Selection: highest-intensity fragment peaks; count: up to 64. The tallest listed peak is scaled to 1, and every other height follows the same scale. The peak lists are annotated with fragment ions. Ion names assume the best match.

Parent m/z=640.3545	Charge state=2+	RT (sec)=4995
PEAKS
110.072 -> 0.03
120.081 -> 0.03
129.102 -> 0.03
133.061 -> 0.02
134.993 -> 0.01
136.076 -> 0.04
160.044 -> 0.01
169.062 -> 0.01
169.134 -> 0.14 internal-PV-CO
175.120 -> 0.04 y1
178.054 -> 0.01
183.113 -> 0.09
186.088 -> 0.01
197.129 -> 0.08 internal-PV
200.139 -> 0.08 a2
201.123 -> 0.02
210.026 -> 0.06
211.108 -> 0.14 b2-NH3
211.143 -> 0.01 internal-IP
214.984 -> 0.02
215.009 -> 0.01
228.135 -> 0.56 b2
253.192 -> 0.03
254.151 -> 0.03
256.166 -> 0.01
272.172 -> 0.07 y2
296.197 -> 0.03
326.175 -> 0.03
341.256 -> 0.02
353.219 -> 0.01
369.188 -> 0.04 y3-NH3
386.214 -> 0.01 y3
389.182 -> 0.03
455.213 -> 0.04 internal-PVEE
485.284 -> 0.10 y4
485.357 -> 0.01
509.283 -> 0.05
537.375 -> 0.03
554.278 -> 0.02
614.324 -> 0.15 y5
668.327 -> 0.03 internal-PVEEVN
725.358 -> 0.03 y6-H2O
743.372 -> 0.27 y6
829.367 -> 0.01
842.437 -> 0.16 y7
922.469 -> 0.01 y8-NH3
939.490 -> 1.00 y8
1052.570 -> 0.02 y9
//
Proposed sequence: LNIPVEEVNPR, 99%
Chemical formula: C56H94N16O18; Mass error: +1.0 ppm; Share of listed intensity explained: 81%; Bonds covered: 9 of 10; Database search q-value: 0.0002

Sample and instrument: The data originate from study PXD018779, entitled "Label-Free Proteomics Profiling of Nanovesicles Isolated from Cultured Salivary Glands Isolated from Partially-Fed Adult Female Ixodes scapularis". The analysed material came from Ixodes scapularis. Experimental condition: material: salivary gland extracellular vesicles; time: partially fed adult female, 24 hours ex vivo culture; medium: L15C300 vesicle-free medium; extract: sucrose gradient vesicle fraction. enzyme=trypsin. MS used: Q Exactive HF.